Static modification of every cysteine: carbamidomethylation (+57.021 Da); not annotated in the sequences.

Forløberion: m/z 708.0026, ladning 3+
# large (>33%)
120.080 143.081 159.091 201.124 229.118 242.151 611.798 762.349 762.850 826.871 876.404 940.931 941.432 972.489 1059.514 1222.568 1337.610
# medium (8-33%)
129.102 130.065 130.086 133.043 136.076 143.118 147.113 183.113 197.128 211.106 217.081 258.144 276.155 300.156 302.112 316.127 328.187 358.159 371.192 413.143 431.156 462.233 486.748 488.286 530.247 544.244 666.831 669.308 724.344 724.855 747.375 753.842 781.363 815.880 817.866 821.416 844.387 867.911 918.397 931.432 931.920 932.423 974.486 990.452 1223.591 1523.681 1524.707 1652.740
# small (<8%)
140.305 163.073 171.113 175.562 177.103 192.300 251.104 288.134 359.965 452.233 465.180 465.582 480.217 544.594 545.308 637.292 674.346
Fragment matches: 129.102 [y1-H2O]; 130.086 [y1-NH3]; 136.076 [immonium Y]; 143.081 [b2]; 143.118 [internal-AV-CO]; 147.113 [y1]; 159.091 [immonium W]; 171.113 [internal-AV]; 201.124 [internal-VE-CO]; 211.106 [internal-VE-H2O]; 229.118 [internal-VE]; 242.151 [b3]; 251.104 [internal-YS]; 258.144 [y2-H2O]; 276.155 [y2]; 288.134 [internal-EW-CO]; 300.156 [internal-AVE]; 302.112 [internal-WD]; 316.127 [internal-EW]; 328.187 [internal-VEV]; 358.159 [internal-EVE]; 371.192 [b4]; 413.143 [internal-EWD-H2O]; 431.156 [internal-EWD]; 462.233 [y3]; 486.748 [y7++]; 611.798 [y9++]; 669.308 [y10++]; 747.375 [y5]; 753.842 [y11-NH3++]; 762.349 [y11++]; 762.850 [y11++ iso1]; 817.866 [y12-H2O++]; 826.871 [y12++]; 876.404 [y13++]; 931.920 [y14-H2O++]; 932.423 [y14-H2O++ iso1]; 940.931 [y14++]; 941.432 [y14++ iso1]; 972.489 [y7]; 990.452 [y15++]; 1059.514 [y8]; 1337.610 [y10]; 1523.681 [y11]; 1652.740 [y12]
Peptide matches:
- AAVEVEWDYSPQREWEK | 0.99
Modified residues: none
Calculated mass: 2120.9803 Da
Matched intensity: 74%
Cleavages seen: 13 of 16
Measured neutral mass: 2120.986 Da

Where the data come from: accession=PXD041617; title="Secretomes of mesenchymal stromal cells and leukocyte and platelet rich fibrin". The specimen is from Homo sapiens. Sample conditions: material: L-PRF conditioned medium; extract: conditioned medium, 3 kDa ultrafiltration. The protease used was trypsin. These are HCD spectra acquired on LTQ Orbitrap Elite.